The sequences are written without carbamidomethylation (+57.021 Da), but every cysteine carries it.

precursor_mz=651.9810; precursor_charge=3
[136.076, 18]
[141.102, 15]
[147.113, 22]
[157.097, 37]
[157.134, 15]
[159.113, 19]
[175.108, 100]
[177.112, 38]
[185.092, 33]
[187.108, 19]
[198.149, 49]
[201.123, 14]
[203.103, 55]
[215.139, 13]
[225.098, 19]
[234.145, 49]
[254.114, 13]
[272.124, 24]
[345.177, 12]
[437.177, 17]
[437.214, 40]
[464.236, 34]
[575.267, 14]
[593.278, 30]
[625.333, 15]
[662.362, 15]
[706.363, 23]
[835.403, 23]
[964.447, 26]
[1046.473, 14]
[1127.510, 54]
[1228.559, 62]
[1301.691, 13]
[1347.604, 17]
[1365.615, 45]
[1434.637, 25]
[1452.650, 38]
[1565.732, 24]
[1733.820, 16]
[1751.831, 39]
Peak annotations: 136.076: imm. Y, 147.113: y1, 159.113: int. SV-CO, 175.108: a2, 185.092: b2-H2O, 187.108: int. SV, 201.123: int. IS, 203.103: b2, 225.098: int. SH, 234.145: y2, 272.124: b3-H2O, 345.177: y3-H2O, 464.236: y4, 575.267: y5-H2O, 593.278: y5, 706.363: y6, 835.403: y7, 964.447: y8, 1127.510: y9, 1228.559: y10, 1347.604: y11-H2O, 1365.615: y11, 1434.637: y12-H2O, 1452.650: y12, 1565.732: y13, 1733.820: y15-H2O, 1751.831: y15
Match: TTSVISHTYEEIETESK (99%)
Modifications: none | Chemical formula: C83H132N20O34 | Theoretical neutral mass: 1952.9215 Da | Precursor mass error: -0.2 ppm | Intensity explained: 74% | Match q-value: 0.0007 | Measured neutral mass: 1952.921 Da | Residues the ladder does not order: S3-V4, T14-E15

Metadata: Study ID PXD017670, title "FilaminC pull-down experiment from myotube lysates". Organisms in this study: Homo sapiens and Mus musculus. Pull-down study testing whether FILIP1 and other myotube proteins bind differently to two filamin C (FLNc) fragments. His-tagged FLNc domains 1-3 and domains 18-21 on Ni-NTA beads were used as bait in lysates of differentiated mouse C2 myotubes, with empty beads as control; one gel band per lane was analysed. The peptides result from digestion with trypsin. Mass spectrometer: Q Exactive. Note that fragments of known charge are reported as if singly charged.